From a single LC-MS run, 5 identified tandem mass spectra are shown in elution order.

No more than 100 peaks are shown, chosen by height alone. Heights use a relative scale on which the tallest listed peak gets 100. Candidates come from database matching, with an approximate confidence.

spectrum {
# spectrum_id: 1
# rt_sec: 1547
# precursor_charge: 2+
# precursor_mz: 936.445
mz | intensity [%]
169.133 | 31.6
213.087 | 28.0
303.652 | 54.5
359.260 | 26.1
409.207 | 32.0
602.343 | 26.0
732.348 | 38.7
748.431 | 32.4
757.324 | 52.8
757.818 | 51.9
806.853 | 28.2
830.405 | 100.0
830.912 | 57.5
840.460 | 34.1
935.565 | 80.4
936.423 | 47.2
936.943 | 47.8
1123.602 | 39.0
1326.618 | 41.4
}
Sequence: PDPVHNNEETHDQVLK
Est. probability: 0.90
Identified fragments:
mz,ion
213.087,b2
359.260,y3
409.207,b4
602.343,y5
732.348,y12++
757.324,b13++
806.853,b14++
830.405,y14++
830.912,y14++ isotope
840.460,y7
1326.618,y11

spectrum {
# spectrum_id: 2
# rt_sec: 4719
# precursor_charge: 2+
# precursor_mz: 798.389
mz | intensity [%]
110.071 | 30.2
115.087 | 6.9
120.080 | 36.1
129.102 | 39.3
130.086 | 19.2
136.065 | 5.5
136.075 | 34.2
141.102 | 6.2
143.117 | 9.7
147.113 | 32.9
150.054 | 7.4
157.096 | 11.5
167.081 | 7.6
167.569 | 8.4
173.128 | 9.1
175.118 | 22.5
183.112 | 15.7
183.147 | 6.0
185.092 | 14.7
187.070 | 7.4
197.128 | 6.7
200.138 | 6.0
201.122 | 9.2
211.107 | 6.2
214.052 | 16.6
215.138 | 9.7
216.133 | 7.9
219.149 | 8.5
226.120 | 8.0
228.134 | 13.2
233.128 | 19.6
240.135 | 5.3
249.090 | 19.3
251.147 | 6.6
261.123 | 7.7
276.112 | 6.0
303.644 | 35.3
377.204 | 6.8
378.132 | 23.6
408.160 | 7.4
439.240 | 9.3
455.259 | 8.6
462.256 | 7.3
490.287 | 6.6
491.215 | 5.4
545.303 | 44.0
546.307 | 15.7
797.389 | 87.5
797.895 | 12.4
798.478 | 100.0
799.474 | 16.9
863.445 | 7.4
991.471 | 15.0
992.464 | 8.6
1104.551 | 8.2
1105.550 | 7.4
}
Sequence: TM(+15.99)ELLTQNWDLSK selected as M+1
Est. probability: 0.99
Identified fragments:
mz,ion
129.102,y1-H2O
130.086,y1-NH3
147.113,y1
185.092,b2-CH4SO
216.133,y2-H2O
249.090,b2
378.132,b3
462.256,y4
491.215,b4
797.895,precursor++

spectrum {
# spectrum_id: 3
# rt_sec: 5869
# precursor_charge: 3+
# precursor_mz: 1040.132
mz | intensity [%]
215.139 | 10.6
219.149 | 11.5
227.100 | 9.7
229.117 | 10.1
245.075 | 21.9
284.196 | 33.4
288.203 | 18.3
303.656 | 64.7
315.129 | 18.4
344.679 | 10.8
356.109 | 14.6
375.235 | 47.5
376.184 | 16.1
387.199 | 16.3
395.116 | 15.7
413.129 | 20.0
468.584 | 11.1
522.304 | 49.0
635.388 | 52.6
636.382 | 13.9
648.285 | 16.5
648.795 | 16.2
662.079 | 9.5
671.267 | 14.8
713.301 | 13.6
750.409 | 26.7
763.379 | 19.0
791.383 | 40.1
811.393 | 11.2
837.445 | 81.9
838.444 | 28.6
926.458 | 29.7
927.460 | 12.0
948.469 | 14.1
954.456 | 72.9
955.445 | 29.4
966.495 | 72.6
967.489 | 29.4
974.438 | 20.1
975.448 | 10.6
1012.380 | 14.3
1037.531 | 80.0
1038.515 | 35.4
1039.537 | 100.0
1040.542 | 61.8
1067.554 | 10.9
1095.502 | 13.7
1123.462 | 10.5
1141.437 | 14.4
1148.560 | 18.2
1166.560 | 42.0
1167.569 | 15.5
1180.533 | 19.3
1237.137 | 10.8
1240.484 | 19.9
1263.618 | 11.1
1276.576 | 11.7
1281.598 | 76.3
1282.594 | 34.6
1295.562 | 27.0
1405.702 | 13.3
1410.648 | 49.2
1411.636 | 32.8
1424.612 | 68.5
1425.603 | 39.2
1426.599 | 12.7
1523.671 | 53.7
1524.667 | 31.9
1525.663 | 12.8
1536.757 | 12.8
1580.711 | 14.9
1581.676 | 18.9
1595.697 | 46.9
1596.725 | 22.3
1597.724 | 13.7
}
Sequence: ALVLD(-18.01)C(+57.02)HYPEDEVGQEDEAESDIFSIR
Est. probability: 0.85
Identified fragments:
mz,ion
227.100,int PE
229.117,int EV
245.075,int ED
284.196,b3
288.203,y2
315.129,int GQE
375.235,y3
376.184,int DIF
387.199,b7-H2O++
522.304,y4
635.388,y5
648.285,b11++
750.409,y6
791.383,b7
837.445,y7
838.444,y7 isotope
926.458,a8
927.460,a8 isotope
948.469,y8-H2O
954.456,b8
966.495,y8
1037.531,y9
1148.560,y10-H2O
1166.560,y10
1167.569,y10 isotope
1180.533,b10
1281.598,y11
1282.594,y11 isotope
1295.562,b11
1410.648,y12
1424.612,b12
1523.671,b13
1524.667,b13 isotope
1525.663,b13 2nd isotope
1580.711,b14
1595.697,y14

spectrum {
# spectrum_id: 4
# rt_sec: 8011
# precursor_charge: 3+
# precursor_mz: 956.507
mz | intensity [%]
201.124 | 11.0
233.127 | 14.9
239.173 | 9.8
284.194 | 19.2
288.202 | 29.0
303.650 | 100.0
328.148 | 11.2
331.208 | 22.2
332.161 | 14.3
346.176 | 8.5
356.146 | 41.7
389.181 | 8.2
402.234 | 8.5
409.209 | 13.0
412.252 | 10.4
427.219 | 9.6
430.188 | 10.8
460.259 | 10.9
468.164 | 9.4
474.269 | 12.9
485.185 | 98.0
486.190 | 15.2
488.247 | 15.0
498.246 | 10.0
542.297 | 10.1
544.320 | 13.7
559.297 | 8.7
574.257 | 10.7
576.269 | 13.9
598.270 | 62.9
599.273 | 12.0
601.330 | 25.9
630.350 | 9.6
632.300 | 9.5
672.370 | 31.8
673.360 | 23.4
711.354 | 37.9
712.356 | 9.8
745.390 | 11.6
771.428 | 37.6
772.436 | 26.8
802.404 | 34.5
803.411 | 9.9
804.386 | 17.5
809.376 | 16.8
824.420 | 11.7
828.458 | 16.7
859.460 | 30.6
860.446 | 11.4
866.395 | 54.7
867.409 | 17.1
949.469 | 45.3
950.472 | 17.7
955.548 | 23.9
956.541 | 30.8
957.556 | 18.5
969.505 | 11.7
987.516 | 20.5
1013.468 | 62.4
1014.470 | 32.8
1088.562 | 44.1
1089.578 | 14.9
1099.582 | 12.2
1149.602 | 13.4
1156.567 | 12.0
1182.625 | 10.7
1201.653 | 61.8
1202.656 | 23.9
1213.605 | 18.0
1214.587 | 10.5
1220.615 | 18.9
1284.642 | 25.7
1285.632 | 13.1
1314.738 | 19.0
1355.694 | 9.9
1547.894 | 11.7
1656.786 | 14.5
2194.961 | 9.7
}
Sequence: ALVPYAGVLAVGVGDTVASIFGSTM(+15.99)GEIR selected as M+1
Est. probability: 0.90
Identified fragments:
mz,ion
284.194,b3
288.202,y2
332.161,int PYA
389.181,int PYAG
474.269,y4
488.247,int PYAGV
544.320,b5
601.330,int PYAGVL
672.370,b7
771.428,b8
772.436,b8 isotope
802.404,y8-CH4SO
803.411,y8-CH4SO isotope
809.376,y7
866.395,y8
949.469,y9-CH4SO
950.472,y9-CH4SO isotope
1013.468,y9
1014.470,y9 isotope
1213.605,y11
1284.642,y12
1656.786,y16

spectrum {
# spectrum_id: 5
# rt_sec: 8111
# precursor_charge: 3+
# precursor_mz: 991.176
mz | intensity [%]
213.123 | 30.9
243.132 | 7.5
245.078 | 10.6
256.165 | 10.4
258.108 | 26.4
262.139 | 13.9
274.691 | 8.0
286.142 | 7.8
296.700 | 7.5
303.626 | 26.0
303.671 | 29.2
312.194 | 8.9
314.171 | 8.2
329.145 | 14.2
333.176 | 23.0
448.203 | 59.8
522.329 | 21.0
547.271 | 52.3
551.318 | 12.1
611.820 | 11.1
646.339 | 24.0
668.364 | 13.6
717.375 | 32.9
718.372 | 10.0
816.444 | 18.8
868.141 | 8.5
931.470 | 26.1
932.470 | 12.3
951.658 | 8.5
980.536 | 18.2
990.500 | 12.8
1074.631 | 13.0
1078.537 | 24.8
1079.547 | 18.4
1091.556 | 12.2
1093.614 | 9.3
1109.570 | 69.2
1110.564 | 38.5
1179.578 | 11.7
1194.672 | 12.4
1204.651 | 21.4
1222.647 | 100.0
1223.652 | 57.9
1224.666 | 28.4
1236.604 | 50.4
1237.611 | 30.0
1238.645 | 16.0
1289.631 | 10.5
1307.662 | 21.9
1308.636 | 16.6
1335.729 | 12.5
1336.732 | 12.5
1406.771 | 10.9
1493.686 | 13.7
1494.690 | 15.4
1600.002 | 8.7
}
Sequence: LKPALETLDELLAAGEAGTFDVAVVDADK
Est. probability: 0.90
Identified fragments:
mz,ion
243.132,int LE
245.078,int DE
256.165,int LAA
258.108,int AGE
262.139,y2
314.171,int ALE
329.145,int AAGE
333.176,y3
448.203,y4
547.271,y5
646.339,y6
717.375,y7
718.372,y7 isotope
816.444,y8
931.470,y9
932.470,y9 isotope
1078.537,y10
1079.547,y10 isotope
1179.578,y11
1236.604,y12
1237.611,y12 isotope
1289.631,y13-H2O
1308.636,y26-NH3++

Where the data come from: The study's record names Caenorhabditis elegans and Homo sapiens. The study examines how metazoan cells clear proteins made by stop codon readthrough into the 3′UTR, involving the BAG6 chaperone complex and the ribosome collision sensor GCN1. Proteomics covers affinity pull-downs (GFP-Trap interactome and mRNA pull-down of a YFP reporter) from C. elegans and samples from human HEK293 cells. The proteins underwent trypsin digestion. How were the spectra acquired? On Q Exactive HF, using HCD.